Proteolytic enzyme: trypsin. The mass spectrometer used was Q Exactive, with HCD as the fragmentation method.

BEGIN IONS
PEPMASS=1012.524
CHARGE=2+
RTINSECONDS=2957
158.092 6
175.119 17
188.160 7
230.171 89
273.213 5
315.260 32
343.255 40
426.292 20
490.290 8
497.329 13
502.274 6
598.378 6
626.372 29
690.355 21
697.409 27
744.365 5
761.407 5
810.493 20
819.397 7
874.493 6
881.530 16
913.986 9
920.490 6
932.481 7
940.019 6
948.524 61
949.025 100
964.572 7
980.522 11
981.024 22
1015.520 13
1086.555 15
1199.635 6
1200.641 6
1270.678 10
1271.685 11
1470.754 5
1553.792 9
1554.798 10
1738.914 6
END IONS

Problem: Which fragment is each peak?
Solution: 158.092 [y_1-NH3] | 175.119 [y_1] | 230.171 [intact tag] | 315.260 [a_1] | 343.255 [b_1] | 426.292 [b_2-CH4SO] | 490.290 [b_2] | 497.329 [b_3-CH4SO] | 502.274 [y_4] | 626.372 [b_4-CH4SO] | 690.355 [y_6] | 697.409 [b_5-CH4SO] | 761.407 [b_5] | 810.493 [b_6-CH4SO] | 819.397 [y_7] | 874.493 [b_6] | 881.530 [b_7-CH4SO] | 932.481 [y_8] | 980.522 [precursor-CH4SO^2] | 981.024 [precursor-CH4SO^2 iso1] | 1015.520 [y_9-CH4SO] | 1086.555 [y_10-CH4SO] | 1199.635 [y_11-CH4SO] | 1200.641 [y_11-CH4SO iso1] | 1270.678 [y_12-CH4SO] | 1271.685 [y_12-CH4SO iso1] | 1470.754 [y_14-CH4SO]

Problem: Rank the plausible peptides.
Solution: [TMT6plex]-LM[Oxidation]AEALAM[Oxidation]IESTQQAR (prob. 0.99)